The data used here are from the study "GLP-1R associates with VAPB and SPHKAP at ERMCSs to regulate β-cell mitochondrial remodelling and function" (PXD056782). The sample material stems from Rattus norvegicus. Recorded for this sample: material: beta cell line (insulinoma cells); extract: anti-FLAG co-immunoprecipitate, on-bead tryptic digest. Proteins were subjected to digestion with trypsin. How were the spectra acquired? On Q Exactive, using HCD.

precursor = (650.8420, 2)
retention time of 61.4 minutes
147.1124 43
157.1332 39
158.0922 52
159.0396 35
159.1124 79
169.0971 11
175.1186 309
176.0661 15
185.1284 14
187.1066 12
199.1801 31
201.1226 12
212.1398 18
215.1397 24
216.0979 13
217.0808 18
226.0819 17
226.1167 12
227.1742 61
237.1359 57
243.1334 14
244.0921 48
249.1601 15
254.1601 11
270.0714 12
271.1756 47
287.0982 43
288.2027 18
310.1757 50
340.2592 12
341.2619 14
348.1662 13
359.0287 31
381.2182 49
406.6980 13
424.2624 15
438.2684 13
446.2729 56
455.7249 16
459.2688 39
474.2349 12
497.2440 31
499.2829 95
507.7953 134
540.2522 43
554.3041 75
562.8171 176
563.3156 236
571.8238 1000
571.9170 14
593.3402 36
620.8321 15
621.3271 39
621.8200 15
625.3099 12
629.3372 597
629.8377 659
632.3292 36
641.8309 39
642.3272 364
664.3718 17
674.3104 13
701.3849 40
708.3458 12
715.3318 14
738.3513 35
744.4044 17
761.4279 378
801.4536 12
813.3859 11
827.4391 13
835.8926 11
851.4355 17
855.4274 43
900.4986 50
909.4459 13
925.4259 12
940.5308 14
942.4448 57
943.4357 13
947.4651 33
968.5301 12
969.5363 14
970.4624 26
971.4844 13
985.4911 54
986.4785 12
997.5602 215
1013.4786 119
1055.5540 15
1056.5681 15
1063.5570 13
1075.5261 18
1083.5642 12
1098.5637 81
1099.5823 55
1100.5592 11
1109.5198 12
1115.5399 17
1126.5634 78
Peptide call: [+43.0058]-DQPRPAFSAIR
Estimated confidence: medium
Annotation:
int. AI-28: 157.1332
y1-17: 158.0922
b1: 159.0396
int. PA: 169.0971
y1: 175.1186
int. AI: 185.1284
int. QP: 226.1167
int. PR: 254.1601
b2-17: 270.0714
y2-17: 271.1756
b2: 287.0982
y2: 288.2027
y7^2: 381.2182
y4: 446.2729
y8^2: 459.2688
int. PAFSA: 474.2349
y9-17^2: 499.2829
y9^2: 507.7953
b4: 540.2522
y10-18^2: 562.8171
y10-17^2: 563.3156
y10^2: 571.8238
y5: 593.3402
precursor-18^2: 641.8309
precursor-17^2: 642.3272
y6: 664.3718
b6: 708.3458
y7-17: 744.4044
y7: 761.4279
y8-17: 900.4986
b8: 942.4448
y9-17: 997.5602
b9: 1013.4786
a10: 1098.5637
b10: 1126.5634